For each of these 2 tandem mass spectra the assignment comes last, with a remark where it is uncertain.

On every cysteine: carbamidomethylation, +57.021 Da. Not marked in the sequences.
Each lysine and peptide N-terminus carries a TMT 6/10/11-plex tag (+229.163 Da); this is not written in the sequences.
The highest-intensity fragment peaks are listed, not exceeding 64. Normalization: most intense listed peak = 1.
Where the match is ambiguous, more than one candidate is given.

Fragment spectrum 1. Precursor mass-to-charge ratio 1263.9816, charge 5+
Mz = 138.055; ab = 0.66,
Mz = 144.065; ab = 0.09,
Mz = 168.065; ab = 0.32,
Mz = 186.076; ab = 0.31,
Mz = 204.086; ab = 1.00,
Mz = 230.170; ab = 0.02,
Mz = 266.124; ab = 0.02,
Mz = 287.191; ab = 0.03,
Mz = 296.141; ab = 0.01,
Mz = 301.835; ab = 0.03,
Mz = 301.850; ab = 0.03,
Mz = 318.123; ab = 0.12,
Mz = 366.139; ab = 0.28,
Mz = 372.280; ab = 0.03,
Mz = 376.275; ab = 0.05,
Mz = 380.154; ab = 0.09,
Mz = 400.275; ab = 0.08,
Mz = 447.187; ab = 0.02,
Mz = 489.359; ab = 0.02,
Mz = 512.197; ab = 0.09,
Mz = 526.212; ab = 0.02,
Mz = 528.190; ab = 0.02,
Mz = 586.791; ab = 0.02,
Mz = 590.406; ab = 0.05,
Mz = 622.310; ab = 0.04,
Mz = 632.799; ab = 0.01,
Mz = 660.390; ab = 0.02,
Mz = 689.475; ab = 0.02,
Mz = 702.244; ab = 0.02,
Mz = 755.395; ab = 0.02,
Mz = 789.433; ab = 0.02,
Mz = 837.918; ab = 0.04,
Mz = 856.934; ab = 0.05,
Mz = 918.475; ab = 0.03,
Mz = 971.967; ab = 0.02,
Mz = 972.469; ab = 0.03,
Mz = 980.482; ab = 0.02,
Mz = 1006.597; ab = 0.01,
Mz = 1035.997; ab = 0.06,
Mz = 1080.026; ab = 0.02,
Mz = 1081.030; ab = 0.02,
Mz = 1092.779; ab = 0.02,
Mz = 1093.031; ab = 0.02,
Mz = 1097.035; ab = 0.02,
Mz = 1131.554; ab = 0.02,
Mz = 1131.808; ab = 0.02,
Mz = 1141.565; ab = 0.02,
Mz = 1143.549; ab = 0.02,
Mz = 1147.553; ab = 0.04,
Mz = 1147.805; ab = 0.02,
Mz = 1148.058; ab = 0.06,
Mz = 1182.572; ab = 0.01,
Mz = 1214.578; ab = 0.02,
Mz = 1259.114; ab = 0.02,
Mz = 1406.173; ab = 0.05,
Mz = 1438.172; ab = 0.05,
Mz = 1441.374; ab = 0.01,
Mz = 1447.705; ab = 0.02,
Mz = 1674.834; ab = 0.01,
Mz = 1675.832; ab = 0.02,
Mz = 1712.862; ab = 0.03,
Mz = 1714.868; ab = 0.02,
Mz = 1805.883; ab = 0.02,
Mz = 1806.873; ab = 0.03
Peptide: none found
Neutral mass: 6314.872 Da

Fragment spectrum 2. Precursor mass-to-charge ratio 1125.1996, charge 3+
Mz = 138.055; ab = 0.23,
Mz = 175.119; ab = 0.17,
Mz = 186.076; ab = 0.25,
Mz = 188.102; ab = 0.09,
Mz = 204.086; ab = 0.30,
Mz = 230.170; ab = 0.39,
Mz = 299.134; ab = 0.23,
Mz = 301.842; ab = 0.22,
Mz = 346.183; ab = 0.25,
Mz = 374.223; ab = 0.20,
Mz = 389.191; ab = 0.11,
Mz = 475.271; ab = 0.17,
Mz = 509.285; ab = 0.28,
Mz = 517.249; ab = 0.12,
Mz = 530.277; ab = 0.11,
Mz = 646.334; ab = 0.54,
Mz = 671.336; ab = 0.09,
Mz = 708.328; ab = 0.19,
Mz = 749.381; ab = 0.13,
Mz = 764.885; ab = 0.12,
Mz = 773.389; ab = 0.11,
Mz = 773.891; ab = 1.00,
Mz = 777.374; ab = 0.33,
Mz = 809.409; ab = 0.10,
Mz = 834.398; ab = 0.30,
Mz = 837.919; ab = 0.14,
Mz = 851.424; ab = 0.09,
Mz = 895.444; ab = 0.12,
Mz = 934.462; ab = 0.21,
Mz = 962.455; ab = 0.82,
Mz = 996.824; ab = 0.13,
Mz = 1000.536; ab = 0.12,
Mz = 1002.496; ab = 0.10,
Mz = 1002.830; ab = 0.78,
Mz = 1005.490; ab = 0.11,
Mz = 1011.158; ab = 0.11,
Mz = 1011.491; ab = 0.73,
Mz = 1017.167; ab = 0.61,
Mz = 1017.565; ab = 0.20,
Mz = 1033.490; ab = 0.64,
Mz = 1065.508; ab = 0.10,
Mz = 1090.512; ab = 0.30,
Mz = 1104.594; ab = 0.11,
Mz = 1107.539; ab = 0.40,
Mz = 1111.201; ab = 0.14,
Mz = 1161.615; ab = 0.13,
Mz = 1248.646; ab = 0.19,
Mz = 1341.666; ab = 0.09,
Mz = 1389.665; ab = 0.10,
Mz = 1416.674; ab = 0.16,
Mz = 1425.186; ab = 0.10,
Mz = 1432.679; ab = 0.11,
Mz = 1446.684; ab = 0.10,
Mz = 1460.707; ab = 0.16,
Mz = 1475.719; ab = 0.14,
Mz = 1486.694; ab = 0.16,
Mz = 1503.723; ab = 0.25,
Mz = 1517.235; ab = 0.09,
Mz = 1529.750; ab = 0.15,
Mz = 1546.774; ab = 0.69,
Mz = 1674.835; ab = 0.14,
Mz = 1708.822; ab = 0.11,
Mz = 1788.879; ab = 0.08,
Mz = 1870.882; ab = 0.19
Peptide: no reliable match
Neutral mass: 3372.577 Da

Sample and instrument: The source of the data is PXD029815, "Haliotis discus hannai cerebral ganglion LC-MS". The specimen is from Haliotis discus hannai. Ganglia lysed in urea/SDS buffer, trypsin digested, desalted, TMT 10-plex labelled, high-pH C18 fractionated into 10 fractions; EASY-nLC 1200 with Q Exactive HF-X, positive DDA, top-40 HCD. The sample: run type: fraction series; material: cerebral ganglion; time of day: 00:00 (group D) and 12:00 (group L) mixed in TMT set. Proteolysis: trypsin. Fragmentation by HCD.